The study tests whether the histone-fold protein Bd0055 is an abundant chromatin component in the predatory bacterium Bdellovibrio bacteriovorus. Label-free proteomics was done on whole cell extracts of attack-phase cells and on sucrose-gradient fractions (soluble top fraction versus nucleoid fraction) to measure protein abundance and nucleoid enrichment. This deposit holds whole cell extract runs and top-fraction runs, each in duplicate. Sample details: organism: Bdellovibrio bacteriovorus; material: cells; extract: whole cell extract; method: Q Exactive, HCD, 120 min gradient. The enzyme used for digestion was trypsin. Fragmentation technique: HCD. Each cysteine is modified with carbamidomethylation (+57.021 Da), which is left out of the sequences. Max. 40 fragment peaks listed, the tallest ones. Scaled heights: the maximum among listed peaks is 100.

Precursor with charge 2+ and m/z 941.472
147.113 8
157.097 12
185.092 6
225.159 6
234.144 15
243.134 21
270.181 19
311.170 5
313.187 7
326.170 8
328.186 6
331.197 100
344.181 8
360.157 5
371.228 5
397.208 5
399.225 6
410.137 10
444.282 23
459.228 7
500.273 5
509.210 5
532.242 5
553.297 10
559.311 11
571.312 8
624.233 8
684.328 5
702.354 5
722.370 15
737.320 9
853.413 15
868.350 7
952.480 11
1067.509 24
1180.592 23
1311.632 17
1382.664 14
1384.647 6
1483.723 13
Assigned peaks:
* 147.113 = y1
* 234.144 = y2
* 331.197 = y3
* 444.282 = y4
* 559.311 = y5
* 722.370 = y6
* 853.413 = y7
* 952.480 = y8
* 1067.509 = y9
* 1180.592 = y10
* 1311.632 = y11
* 1382.664 = y12
* 1483.723 = y13
* 157.097 = b2
* 270.181 = b3
* 399.225 = b4
* 500.273 = b5
* 571.312 = b6
* 702.354 = b7
* 313.187 = y3-H2O
* 553.297 = b6-H2O
* 371.228 = a4
* 185.092 = internal-PS
* 243.134 = internal-LE
* 326.170 = internal-DIP
* 328.186 = internal-LDV
* 344.181 = internal-LET
* 360.157 = internal-MLD
* 410.137 = internal-MYD
* 459.228 = internal-MLDV
* 509.210 = internal-DVMY
Ranked matches: {"GVLETAMLDVMYDIPSK": "confident, 99%"}
Chemical formula: C83H136N18O27S2
Calculated mass: 1880.9264 Da
Share of listed intensity explained: 89%
Cleavages seen: 15 of 16
Measured neutral mass: 1880.929 Da
Residues whose order the peaks leave open: G1-V2